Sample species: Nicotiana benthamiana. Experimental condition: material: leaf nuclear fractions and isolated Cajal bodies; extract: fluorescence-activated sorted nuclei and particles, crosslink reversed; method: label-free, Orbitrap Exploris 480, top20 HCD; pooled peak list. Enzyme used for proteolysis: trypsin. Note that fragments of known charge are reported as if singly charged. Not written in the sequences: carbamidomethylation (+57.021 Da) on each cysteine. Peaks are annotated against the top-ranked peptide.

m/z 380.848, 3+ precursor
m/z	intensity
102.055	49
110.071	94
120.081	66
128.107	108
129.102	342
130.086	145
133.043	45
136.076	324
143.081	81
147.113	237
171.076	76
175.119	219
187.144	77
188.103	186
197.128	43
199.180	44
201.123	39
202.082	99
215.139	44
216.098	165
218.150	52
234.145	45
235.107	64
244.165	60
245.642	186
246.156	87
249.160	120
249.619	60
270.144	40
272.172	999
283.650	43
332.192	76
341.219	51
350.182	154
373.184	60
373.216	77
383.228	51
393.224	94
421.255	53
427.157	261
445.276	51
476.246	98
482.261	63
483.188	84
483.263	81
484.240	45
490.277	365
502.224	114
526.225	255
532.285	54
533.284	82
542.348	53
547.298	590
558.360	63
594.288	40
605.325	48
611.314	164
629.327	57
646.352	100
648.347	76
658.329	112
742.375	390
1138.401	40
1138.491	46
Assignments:
y1+ 175.119
y2+ 272.172
y4+ 502.224
b4+ 427.157
b5+ 526.225
immonium H 110.071
Proposed peptides: {"SSHDVLDDPR": "high"}
Modifications: none
Formula: C46H73N15O19
Theoretical neutral mass: 1139.5207 Da
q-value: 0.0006